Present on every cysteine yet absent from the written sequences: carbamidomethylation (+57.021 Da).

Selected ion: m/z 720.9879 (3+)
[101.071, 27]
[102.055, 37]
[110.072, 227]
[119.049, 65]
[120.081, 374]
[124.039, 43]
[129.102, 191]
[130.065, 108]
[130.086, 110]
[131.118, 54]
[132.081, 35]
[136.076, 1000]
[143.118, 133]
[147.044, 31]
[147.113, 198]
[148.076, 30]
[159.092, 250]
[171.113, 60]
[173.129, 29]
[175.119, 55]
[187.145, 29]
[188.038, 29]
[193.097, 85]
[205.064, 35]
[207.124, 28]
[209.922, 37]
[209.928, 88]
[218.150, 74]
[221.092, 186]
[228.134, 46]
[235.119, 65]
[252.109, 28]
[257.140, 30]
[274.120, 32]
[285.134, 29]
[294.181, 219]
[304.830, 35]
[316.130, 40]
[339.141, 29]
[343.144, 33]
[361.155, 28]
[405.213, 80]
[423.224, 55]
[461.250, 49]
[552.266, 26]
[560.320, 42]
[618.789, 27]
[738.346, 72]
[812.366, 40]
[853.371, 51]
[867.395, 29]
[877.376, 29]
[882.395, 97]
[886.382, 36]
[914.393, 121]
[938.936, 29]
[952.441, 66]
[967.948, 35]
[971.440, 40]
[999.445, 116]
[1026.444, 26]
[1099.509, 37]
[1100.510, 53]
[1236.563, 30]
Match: YGIGM(ox)WSNHFVDWEEFK (prob. 99%)
Modifications: oxidation on M5
Formula: C102H133N23O28S
Monoisotopic mass: 2159.9411 Da
Neutral mass: 2159.942 Da
Labelled peaks:
[101.071, 27] [unknown]
[102.055, 37] [imm. E]
[110.072, 227] [imm. H]
[119.049, 65] [unknown]
[120.081, 374] [imm. F]
[124.039, 43] [unknown]
[129.102, 191] [y1-H2O+]
[130.065, 108] [unknown]
[130.086, 110] [y1-NH3+]
[131.118, 54] [unknown]
[132.081, 35] [unknown]
[136.076, 1000] [imm. Y]
[143.118, 133] [internal-GI-CO]
[147.044, 31] [unknown]
[147.113, 198] [y1+]
[148.076, 30] [unknown]
[159.092, 250] [imm. W]
[171.113, 60] [internal-GI]
[173.129, 29] [unknown]
[175.119, 55] [unknown]
[187.145, 29] [unknown]
[188.038, 29] [unknown]
[193.097, 85] [a2+]
[205.064, 35] [internal-GM(ox)]
[207.124, 28] [unknown]
[209.922, 37] [unknown]
[209.928, 88] [unknown]
[218.150, 74] [unknown]
[221.092, 186] [b2+]
[228.134, 46] [internal-GIG]
[235.119, 65] [unknown]
[252.109, 28] [internal-NH]
[257.140, 30] [internal-HF-CO]
[274.120, 32] [internal-WS]
[285.134, 29] [internal-HF]
[294.181, 219] [y2+]
[304.830, 35] [unknown]
[316.130, 40] [internal-WE]
[339.141, 29] [internal-SNH]
[343.144, 33] [unknown]
[361.155, 28] [unknown]
[405.213, 80] [y3-H2O+]
[423.224, 55] [y3+]
[461.250, 49] [unknown]
[552.266, 26] [y4+]
[560.320, 42] [unknown]
[618.789, 27] [y9++]
[738.346, 72] [y5+]
[812.366, 40] [y12++]
[853.371, 51] [y6+]
[867.395, 29] [unknown]
[877.376, 29] [y13-NH3++]
[882.395, 97] [y14-CH4SO++]
[886.382, 36] [unknown]
[914.393, 121] [y14++]
[938.936, 29] [unknown]
[952.441, 66] [y7+]
[967.948, 35] [unknown]
[971.440, 40] [unknown]
[999.445, 116] [y16++]
[1026.444, 26] [unknown]
[1099.509, 37] [y8+]
[1100.510, 53] [unknown]
[1236.563, 30] [y9+]

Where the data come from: The digesting enzyme was trypsin. Measured on Q Exactive.